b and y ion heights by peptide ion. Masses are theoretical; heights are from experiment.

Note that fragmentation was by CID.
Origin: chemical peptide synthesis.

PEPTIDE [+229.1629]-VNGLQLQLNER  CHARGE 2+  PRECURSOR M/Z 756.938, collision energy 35
304.162 30 y(2)
329.239 340 b(1)
330.177 20 y(5)^2+
418.204 100 y(3)
443.282 250 b(2)
500.303 200 b(3)
531.289 190 y(4)
592.823 50 y(10)^2+
613.387 430 b(4)
659.347 220 y(5)
741.446 719 b(5)
772.431 270 y(6)
854.530 430 b(6)
900.490 330 y(7)
982.588 579 b(7)
1013.574 130 y(8)
1070.595 380 y(9)
1095.672 290 b(8)
1184.638 999 y(10)
1209.715 180 b(9)
1338.758 410 b(10)

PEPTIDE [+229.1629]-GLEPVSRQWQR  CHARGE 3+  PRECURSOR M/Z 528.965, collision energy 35
175.119 160 y(1)
287.192 170 b(1)
303.178 50 y(2)
387.212 40 y(5)^2+
400.276 460 b(2)
430.728 70 y(6)^2+
480.262 70 y(7)^2+
484.790 300 b(7)^2+
489.257 170 y(3)
548.819 80 b(8)^2+
593.310 30 y(9)^2+
617.315 220 y(4)
626.371 50 b(4)
641.859 220 b(9)^2+
649.852 110 y(10)^2+
705.888 999 b(10)^2+
725.440 120 b(5)
773.417 10 y(5)
812.472 30 b(6)

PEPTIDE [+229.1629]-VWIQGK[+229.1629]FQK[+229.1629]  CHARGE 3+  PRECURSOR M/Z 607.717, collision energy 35
188.642 20 y(1)^2+
329.239 190 b(1)
376.276 120 y(1)
504.334 100 y(2)
515.318 140 b(2)
533.345 210 y(5)^2+
585.874 210 b(6)^2+
597.374 110 y(6)^2+
628.402 110 b(3)
651.403 110 y(3)
653.916 270 y(7)^2+
659.408 80 b(7)^2+
723.437 120 b(8)^2+
746.956 999 y(8)^2+
756.461 80 b(4)
813.482 20 b(5)
1065.682 30 y(5)
1193.741 20 y(6)

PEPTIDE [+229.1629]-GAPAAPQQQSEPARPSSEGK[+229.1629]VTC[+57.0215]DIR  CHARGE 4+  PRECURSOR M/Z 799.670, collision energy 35
288.203 80 y(2)
358.229 10 b(2)
526.319 10 b(4)
589.332 20 y(8)^2+
597.356 40 b(5)
634.674 20 y(15)^3+
867.462 40 y(13)^2+
946.817 60 y(24)^3+
951.507 20 y(15)^2+
970.496 999 y(25)^3+
1007.854 30 b(25)^3+
1010.008 10 b(18)^2+
1059.544 10 y(17)^2+
1294.659 10 b(11)